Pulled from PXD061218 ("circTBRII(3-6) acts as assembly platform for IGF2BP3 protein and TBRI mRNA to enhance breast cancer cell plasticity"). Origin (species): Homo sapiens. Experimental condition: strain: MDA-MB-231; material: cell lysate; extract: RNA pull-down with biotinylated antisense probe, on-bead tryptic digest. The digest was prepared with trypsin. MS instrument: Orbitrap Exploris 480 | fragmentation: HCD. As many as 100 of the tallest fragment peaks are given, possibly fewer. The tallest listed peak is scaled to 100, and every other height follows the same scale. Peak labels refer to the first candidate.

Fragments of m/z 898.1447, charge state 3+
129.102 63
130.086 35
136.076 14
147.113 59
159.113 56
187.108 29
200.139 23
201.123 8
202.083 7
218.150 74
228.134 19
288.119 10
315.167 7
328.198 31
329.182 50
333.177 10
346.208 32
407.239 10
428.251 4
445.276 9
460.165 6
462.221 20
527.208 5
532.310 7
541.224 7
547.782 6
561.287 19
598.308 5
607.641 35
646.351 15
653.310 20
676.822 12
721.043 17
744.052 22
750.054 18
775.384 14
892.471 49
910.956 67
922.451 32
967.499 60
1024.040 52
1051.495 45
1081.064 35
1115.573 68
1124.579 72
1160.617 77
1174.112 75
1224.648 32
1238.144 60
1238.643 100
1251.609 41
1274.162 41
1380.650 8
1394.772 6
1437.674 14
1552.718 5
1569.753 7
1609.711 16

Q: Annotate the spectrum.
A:
129.102,y1-H2O
130.086,y1-NH3
147.113,y1
159.113,int. SV-CO
187.108,int. SV
200.139,y2-H2O
201.123,y2-NH3
202.083,int. NS
218.150,y2
228.134,int. VQ
315.167,y6-NH3++
328.198,y3-H2O
329.182,y3-NH3
346.208,y3
407.239,b4
428.251,y4-NH3
445.276,y4
532.310,y5
547.782,b9++
646.351,y6
653.310,b6
676.822,b11++
892.471,p-NH3+++
910.956,b15++
967.499,b16++
1024.040,b17++
1081.064,b18++
1115.573,b19-H2O++
1124.579,b19++
1174.112,b20++
1238.144,b21++
1238.643,b21++ M+1

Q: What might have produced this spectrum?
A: AVVHMDERREEQIVQLLNSVQAK
ID confidence: very strong

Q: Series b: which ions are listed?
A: b4, b6, b9, b11, b15, b16, b17, b18, b19, b20 and b21.